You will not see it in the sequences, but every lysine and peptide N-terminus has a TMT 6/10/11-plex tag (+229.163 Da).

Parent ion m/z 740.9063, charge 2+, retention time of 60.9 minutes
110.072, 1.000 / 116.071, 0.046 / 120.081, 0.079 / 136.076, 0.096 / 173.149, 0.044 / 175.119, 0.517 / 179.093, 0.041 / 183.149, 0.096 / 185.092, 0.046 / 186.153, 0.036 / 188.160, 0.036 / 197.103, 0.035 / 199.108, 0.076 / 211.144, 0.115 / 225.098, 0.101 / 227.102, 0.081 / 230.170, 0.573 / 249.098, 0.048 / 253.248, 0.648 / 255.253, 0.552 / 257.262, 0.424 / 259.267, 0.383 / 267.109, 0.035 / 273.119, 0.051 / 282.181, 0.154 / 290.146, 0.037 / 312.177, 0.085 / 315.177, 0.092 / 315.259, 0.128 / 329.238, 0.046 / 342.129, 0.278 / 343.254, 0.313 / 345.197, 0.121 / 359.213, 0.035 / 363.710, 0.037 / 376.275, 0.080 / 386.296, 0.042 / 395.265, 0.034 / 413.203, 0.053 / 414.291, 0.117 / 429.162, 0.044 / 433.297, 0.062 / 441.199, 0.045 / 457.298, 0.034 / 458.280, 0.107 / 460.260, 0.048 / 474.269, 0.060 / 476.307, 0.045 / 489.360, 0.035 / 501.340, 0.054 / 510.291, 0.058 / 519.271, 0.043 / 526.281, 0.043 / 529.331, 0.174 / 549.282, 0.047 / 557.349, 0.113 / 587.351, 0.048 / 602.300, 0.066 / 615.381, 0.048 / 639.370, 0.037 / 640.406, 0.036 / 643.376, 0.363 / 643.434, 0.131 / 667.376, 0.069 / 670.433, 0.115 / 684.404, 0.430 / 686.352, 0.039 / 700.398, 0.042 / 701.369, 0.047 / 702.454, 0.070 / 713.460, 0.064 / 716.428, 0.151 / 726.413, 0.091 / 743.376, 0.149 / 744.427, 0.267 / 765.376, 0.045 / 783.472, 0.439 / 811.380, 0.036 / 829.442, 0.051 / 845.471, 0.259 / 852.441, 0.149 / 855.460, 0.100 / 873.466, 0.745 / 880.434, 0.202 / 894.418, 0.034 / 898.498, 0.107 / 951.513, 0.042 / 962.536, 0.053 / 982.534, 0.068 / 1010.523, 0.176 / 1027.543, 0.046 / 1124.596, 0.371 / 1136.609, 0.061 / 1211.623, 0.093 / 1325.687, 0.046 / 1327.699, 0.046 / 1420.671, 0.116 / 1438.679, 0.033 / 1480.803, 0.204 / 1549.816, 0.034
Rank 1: DLVIYEMNVR (0.90)
Calculated mass: 1479.7958 Da
Mass error: +1.5 ppm
Matched intensity: 15%
Bond coverage: 6 of 9
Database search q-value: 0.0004
Residues whose order the peaks leave open: Y5-E6, M7-V9
Annotated peaks:
  136.076 immonium Y
  175.119 y1
  230.170 cleaved tag
  345.197 b1
  458.280 b2
  519.271 y4
  557.349 b3
  670.433 b4
  811.380 y6
  962.536 b6
  1136.609 y9
  1480.803 p
Probable second peptide in the scan: LWNTEHSPEDVPLALDR, charge 3, m/z 741.06; its peaks: y2 290.146, y4 474.269, b2 529.331, y5 587.351, b3 643.376, y6 684.404, b4 744.427, y7 783.472, b5 873.466, y8 898.498, b6 1010.523, y9 1027.543, y10 1124.596, y11 1211.623, b10 1438.679

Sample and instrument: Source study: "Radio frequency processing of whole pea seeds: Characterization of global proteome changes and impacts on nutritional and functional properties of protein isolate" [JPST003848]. Sample: Lathyrus oleraceus subsp. oleraceus. Recorded for this sample: material: seed protein isolate. Proteolysis: trypsin. Which instrument? Q Exactive.